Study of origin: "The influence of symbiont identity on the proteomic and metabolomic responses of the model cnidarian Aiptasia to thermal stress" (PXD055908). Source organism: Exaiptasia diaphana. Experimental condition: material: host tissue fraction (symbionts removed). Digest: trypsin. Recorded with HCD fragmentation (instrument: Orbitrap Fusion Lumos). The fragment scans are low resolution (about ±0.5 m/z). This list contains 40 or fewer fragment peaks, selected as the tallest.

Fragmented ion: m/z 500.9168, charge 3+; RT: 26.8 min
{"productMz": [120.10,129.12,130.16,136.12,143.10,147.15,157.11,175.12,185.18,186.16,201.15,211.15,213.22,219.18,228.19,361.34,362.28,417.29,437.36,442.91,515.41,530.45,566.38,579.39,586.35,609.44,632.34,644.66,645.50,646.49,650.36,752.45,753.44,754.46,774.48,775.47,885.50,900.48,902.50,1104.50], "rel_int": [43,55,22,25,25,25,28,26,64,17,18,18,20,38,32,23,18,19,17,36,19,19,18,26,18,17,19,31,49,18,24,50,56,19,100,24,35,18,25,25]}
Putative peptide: IVALEDEVHSTC[Carbamidomethyl]K
Confidence: 90%
Modified residues: carbamidomethylation on C12
Calculated monoisotopic mass: 1499.7290 Da
Mass error: -0.3 ppm
Explained intensity: 26%
Backbone bonds with an ion: 5 of 12
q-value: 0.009
Protein's organism: Exaiptasia diaphana
Measured neutral mass: 1499.729 Da
What each peak is: a2 185.18; y1-H2O 129.12; b7-H2O 752.45; y11 2+ 644.66; y9 1104.50; y1 147.15; b2 213.22; y5 632.34; y10 2+ 609.44